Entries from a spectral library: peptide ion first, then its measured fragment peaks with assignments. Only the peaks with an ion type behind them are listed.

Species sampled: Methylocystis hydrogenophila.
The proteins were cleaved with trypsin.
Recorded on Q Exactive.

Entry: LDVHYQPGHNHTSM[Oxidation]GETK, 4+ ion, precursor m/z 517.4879
• 147.113|641 "y1"
• 201.124|330 "a2"
• 229.118|259 "b2"
• 248.161|681 "y2"
• 434.228|215 "y4"
• 465.245|179 "b4"
• 580.592|443 "y15^3"
• 604.292|301 "y6-CH4SO"
• 624.291|582 "y12-CH4SO^2"
• 647.784|180 "y12-NH3^2"
• 651.956|307 "y17^3"
• 656.292|999 "y12^2"
• 668.295|193 "y6"
• 769.339|237 "y7"
• 801.852|231 "y14^2"
Posterior probability: 0.99

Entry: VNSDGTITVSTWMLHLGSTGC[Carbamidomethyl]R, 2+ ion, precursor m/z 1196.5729
• 175.120|98 "y1"
• 214.119|101 "b2"
• 392.172|135 "y3"
• 493.220|108 "y4"
• 556.235|204 "b6-H2O"
• 574.248|109 "b6"
• 580.250|104 "y5"
• 637.272|864 "y6"
• 659.335|86 "a7"
• 669.323|148 "b7-H2O"
• 670.309|108 "b7-NH3"
• 687.334|117 "b7"
• 750.357|653 "y7"
• 753.352|148 "y13^2"
• 770.369|211 "b8-H2O"
• 771.359|103 "b8-NH3"
• 788.372|83 "b8"
• 853.412|185 "y15^2"
• 869.432|155 "b9-H2O"
• 870.422|103 "b9-NH3"
• 887.417|974 "y8"
• 909.953|112 "y16^2"
• 960.476|57 "y17^2"
• 988.987|310 "y18^2"
• 1000.500|510 "y9"
• 1090.019|140 "y20^2"
• 1090.522|205 "y20^2+i"
• 1131.541|545 "y10"
• 1147.043|106 "y21^2"
• 1187.572|257 "prec-H2O^2"
• 1188.068|447 "prec-NH3^2"
• 1243.591|53 "b12-H2O"
• 1317.622|473 "y11"
• 1418.669|360 "y12"
• 1487.708|69 "b14-H2O"
• 1604.771|529 "y14"
• 1642.781|175 "b15"
• 1705.818|999 "y15"
• 1755.872|152 "b16"
• 1818.898|283 "y16"
• 1976.978|68 "y18"
Posterior probability: 0.99

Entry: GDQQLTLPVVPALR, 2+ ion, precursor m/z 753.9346
• 157.134|43 "internal-AL-CO"
• 169.133|30 "internal-PV-CO"
• 173.055|44 "b2"
• 175.119|127 "y1"
• 185.128|25 "internal-AL"
• 187.144|23 "internal-LT-CO"
• 197.128|38 "internal-PV"
• 215.139|45 "internal-LT"
• 242.150|28 "internal-QL"
• 244.092|24 "internal-DQ"
• 257.124|70 "internal-QQ"
• 301.113|79 "b3"
• 429.171|72 "b4"
• 439.269|44 "y4-NH3"
• 456.293|240 "y4"
• 524.247|31 "b5-H2O"
• 525.234|40 "b5-NH3"
• 542.254|55 "b5"
• 555.360|56 "y5"
• 625.295|66 "b6-H2O"
• 626.285|34 "b6-NH3"
• 643.304|32 "b6"
• 738.377|90 "b7-H2O"
• 751.482|999 "y7"
• 756.384|41 "b7"
• 864.568|207 "y8"
• 965.614|452 "y9"
• 1078.702|150 "y10"
• 1206.767|38 "y11"
Posterior probability: 0.99

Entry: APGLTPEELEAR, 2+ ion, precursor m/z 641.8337
• 215.138|31 "internal-LT"
• 226.119|247 "b3"
• 246.156|146 "y2"
• 268.166|194 "internal-PGL"
• 311.208|243 "a4"
• 339.203|113 "b4"
• 369.214|107 "internal-PGLT"
• 412.255|65 "a5"
• 440.251|130 "b5"
• 472.739|42 "y8^2"
• 488.283|37 "y4"
• 597.312|81 "y11-H2O^2"
• 606.317|260 "y11^2"
• 617.325|41 "y5"
• 632.830|72 "prec-H2O^2"
• 746.365|36 "y6"
• 826.394|26 "y7-NH3"
• 843.420|999 "y7"
• 944.468|420 "y8"
• 1057.548|68 "y9"
• 1114.573|286 "y10"
Posterior probability: 0.99

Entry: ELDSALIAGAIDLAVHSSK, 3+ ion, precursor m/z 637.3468
• 147.113|134 "y1"
• 157.134|282 "internal-AL-CO"
• 175.071|125 "internal-SS"
• 185.128|192 "internal-AL"
• 199.181|386 "internal-LI-CO"
• 200.103|144 "internal-AGA"
• 201.123|139 "internal-LD-CO"
• 215.139|996 "a2"
• 225.123|484 "b2-H2O"
• 227.176|238 "internal-LI"
• 229.119|143 "internal-LD"
• 242.149|146 "internal-IAG"
• 243.133|379 "b2"
• 256.093|334 "internal-DSA-H2O"
• 272.162|161 "internal-SAL"
• 274.103|338 "internal-DSA"
• 298.213|153 "internal-ALI"
• 313.186|287 "internal-IAGA"
• 321.177|166 "y3"
• 340.149|328 "b3-H2O"
• 387.188|361 "internal-LDSA"
• 427.181|229 "b4-H2O"
• 440.223|112 "y4-H2O"
• 458.234|554 "y4"
• 485.273|147 "y9^2"
• 498.219|255 "b5-H2O"
• 549.302|235 "y11^2"
• 557.305|259 "y5"
• 584.819|567 "y12^2"
• 611.303|168 "b6-H2O"
• 628.342|421 "y6"
• 641.365|298 "y13^2"
• 697.902|118 "y14^2"
• 724.393|60 "b7-H2O"
• 741.425|319 "y7"
• 856.451|881 "y8"
• 969.535|420 "y9"
• 1040.567|163 "y10"
• 1041.565|165 "y10+i"
• 1097.593|764 "y11"
• 1168.633|999 "y12"
• 1281.711|152 "y13"
Posterior probability: 0.99